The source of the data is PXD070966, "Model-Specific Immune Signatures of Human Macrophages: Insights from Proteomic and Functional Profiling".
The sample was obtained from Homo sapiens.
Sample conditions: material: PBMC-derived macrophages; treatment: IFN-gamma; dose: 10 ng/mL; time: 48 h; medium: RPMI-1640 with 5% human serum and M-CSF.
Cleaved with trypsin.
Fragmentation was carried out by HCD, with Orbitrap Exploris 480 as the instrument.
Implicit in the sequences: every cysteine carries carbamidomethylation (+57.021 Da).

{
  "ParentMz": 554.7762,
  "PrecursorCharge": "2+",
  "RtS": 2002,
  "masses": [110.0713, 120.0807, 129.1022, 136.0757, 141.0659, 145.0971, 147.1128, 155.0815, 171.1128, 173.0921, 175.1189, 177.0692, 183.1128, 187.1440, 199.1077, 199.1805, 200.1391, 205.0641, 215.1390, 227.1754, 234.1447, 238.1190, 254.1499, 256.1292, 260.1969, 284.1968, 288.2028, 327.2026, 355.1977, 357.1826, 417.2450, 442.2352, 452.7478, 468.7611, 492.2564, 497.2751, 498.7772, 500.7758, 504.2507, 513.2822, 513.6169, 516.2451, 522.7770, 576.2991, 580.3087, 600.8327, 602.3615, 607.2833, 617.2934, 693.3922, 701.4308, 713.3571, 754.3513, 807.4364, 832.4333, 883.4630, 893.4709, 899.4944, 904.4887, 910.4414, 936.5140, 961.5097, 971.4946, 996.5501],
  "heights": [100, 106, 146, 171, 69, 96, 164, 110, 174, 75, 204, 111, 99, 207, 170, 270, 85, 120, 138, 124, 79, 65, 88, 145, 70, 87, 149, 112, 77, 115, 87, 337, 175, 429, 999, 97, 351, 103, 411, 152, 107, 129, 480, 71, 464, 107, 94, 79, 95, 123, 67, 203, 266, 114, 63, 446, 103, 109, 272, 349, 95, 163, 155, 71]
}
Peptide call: no peptide assigned
Measured neutral mass: 1107.538 Da